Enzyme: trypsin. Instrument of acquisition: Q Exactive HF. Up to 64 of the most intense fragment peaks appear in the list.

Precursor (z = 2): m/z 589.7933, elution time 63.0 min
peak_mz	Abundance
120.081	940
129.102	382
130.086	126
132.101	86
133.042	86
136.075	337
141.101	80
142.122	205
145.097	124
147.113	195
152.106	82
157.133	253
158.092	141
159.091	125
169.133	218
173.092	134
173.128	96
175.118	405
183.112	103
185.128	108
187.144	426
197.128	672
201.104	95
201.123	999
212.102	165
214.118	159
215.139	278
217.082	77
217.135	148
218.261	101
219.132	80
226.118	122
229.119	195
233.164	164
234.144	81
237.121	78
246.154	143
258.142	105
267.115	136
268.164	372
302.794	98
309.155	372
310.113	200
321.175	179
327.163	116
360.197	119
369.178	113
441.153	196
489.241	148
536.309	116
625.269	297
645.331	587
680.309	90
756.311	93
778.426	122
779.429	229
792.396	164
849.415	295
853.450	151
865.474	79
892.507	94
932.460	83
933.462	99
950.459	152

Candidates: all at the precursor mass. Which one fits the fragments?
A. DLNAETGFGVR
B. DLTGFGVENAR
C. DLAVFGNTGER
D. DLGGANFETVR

Final answer: B, DLTGFGVENAR.

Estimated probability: 0.99
Explained peaks: a2 (201.123) | immonium F (120.081) | y6 (645.331) | y1 (175.118) | y8 (849.415) | b2 (229.119) | y7 (792.396) | y9 (950.459) | y4 (489.241) | y2 (246.154) | y1-NH3 (158.092) | y3 (360.197) | b4-H2O (369.178) | y9-H2O (932.460)